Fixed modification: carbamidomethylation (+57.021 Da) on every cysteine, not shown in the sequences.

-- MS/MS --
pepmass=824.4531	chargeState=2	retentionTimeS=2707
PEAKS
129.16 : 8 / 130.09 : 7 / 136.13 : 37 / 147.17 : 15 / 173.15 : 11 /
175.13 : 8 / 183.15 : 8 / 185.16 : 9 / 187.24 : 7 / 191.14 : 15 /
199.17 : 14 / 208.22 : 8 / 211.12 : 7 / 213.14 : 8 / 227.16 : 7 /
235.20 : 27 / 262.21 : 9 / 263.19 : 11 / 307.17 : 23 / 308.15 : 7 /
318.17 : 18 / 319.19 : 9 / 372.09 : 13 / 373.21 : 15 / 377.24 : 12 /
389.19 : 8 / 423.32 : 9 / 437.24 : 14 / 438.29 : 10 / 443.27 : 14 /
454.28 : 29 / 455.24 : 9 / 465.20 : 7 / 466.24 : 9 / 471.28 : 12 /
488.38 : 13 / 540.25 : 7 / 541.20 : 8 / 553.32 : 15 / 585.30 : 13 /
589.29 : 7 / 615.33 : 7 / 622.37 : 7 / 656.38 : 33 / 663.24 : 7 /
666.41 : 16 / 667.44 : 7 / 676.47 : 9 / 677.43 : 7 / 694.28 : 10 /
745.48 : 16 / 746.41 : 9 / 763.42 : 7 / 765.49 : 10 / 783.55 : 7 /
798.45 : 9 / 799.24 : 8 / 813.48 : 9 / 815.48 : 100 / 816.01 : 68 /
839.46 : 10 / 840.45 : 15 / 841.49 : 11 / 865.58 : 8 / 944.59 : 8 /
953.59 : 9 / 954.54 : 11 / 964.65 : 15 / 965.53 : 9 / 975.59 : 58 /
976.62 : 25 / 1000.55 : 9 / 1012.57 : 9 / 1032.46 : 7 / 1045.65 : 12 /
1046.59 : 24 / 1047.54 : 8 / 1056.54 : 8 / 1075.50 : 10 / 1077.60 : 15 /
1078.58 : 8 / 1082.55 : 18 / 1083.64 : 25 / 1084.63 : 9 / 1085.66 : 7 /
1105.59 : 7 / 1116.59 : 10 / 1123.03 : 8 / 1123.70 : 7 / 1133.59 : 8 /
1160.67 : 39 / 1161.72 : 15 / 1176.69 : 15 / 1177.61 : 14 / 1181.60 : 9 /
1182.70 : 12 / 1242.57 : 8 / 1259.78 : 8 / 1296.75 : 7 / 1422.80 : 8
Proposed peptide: QPYVNAPLVLVFCK
Posterior probability: 99%
Lower-ranked matches: none found
Mods: only the fixed ones; Elemental formula: C78H122N18O19S; Share of listed intensity explained: 47%; Taxon: Nitrosopumilus maritimus; Precursor neutral mass: 1646.892 Da; Stretches of unproven order: Q1-P2, P7-L8
Identified fragments: 815.48 prec-H2O^2+, 975.59 y8, 1160.67 y10, 136.13 immonium Y, 656.38 b6-NH3, 454.28 y3, 976.62 y8 isotope, 1046.59 y9, 307.17 y2, 666.41 y5, 1176.69 b11-H2O, 964.65 b9-H2O, 553.32 y4, 1077.60 b10-H2O, 1161.72 y10 isotope, 147.17 y1, 1177.61 b11-H2O isotope, 437.24 y3-NH3, 488.38 b4 or y8^2+, 585.30 b5-NH3, 372.09 b3-NH3, 471.28 b4-NH3, 954.54 a9, 765.49 y6, 455.24 y3 isotope, 129.16 y1-H2O, 865.58 b8-H2O, 1259.78 y11, 1422.80 y12, 389.19 b3, 208.22 b2-H2O, 1047.54 y9 isotope, 667.44 y5 isotope

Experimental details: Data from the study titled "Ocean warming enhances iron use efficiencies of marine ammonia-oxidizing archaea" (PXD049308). Source organism: Nitrosopumilus maritimus SCM1. Mid-exponential cells; proteins extracted by modified bead-beating method, trypsin digested; LC-MS/MS on Dionex nanoLC coupled to Thermo Orbitrap Fusion. Recorded for this sample: strain: SCM1; material: whole cells; medium: trace metal clean medium with 1 mM ammonia. The digest was prepared with trypsin. Measurements were performed with Orbitrap Fusion as the instrument. Low-resolution MS/MS; allow 0.5 m/z on fragment masses.